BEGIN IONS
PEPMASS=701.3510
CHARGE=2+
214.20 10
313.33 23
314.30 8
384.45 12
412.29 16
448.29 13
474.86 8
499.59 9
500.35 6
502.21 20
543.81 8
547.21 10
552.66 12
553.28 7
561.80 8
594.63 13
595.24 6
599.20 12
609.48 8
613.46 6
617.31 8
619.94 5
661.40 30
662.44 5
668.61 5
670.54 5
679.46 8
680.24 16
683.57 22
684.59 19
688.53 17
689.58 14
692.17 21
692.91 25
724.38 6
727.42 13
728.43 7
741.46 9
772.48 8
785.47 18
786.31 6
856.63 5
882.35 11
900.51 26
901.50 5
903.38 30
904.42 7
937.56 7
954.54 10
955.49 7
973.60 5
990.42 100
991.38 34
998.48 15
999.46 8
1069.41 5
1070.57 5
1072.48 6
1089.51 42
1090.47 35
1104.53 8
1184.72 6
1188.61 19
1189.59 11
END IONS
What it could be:
- VNVVSNQNVDDAK (99%)
PTMs: none | Theoretical neutral mass: 1400.6896 Da | Backbone bonds with an ion: 10 of 12 | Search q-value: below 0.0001 | Measured neutral mass: 1400.687 Da | Residues the ladder does not order: V1-N2, A12-K13
Peaks accounted for:
* 448.29 = y4
* 547.21 = y5
* 661.40 = y6
* 903.38 = y8
* 990.42 = y9
* 1089.51 = y10
* 1188.61 = y11
* 214.20 = b2
* 313.33 = b3
* 412.29 = b4
* 613.46 = b6
* 741.46 = b7
* 954.54 = b9
* 1069.41 = b10
* 1184.72 = b11
* 772.48 = y7-NH3
* 1072.48 = y10-NH3
* 724.38 = b7-NH3
* 937.56 = b9-NH3
* 662.44 = y6 iso1
* 904.42 = y8 iso1
* 955.49 = b9 iso1
* 991.38 = y9 iso1
* 1090.47 = y10 iso1
* 1189.59 = y11 iso1

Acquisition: The study covers Bathymodiolus thermophilus and Bathymodiolus azoricus. Recorded for this sample: material: gill tissue. Protein digestion was performed with trypsin. Fragments were measured at unit resolution, so match them within 0.5 m/z.